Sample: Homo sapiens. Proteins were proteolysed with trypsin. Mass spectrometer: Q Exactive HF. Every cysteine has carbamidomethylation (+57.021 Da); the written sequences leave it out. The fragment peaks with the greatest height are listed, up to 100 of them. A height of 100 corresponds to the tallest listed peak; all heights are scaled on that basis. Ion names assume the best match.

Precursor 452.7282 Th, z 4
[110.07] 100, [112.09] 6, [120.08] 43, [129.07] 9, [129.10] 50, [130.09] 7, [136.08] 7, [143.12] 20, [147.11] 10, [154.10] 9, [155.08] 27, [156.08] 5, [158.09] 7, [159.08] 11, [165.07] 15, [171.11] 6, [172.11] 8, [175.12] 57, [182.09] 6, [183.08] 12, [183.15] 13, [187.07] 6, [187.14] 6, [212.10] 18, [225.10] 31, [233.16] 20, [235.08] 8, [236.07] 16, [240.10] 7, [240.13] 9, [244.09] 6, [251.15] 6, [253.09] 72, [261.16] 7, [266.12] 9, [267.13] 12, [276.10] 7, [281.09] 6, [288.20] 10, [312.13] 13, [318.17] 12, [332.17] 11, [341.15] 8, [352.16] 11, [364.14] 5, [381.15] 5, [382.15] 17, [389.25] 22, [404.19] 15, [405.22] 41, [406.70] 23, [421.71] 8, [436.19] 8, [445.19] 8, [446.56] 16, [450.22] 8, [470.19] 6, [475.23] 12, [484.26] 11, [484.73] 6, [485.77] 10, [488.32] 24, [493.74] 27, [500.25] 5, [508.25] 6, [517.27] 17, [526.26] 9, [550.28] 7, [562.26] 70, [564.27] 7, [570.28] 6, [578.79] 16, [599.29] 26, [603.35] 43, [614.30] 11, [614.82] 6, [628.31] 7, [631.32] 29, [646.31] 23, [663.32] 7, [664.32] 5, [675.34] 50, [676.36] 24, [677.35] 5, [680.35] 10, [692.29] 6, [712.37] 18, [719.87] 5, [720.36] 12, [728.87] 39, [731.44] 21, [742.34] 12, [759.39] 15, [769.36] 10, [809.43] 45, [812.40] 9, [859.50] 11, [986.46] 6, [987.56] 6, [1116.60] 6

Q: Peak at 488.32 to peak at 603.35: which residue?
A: A residue mass of 115.03, that of aspartate (D), matches the observed gap of 115.03.

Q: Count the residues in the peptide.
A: Length: 15 residues.

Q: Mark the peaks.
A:
ion	m/z
imm H	110.07
imm R-NH3	112.09
y1-NH3	158.09
y1	175.12
y2	288.20
PNE internal	341.15
b3	352.16
y3	389.25
PNEE internal	470.19
y8-NH3^2+	485.77
y4	488.32
QQKD internal	500.25
y14^3+	570.28
y5	603.35
y10-NH3^2+	614.82
y11^2+	680.35
b6	692.29
y12-H2O^2+	719.87
y12-NH3^2+	720.36
y12^2+	728.87
y6	731.44
y7	859.50
y8	987.56
y9	1116.60

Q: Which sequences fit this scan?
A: {"VDHPNEEQQKDVTLR": "99%"}

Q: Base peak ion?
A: m/z 110.07 represents imm H, namely the immonium ion of histidine.

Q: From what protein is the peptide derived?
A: Fermitin family homolog 1 (FERMT1, Q9BQL6), residues 18 to 32.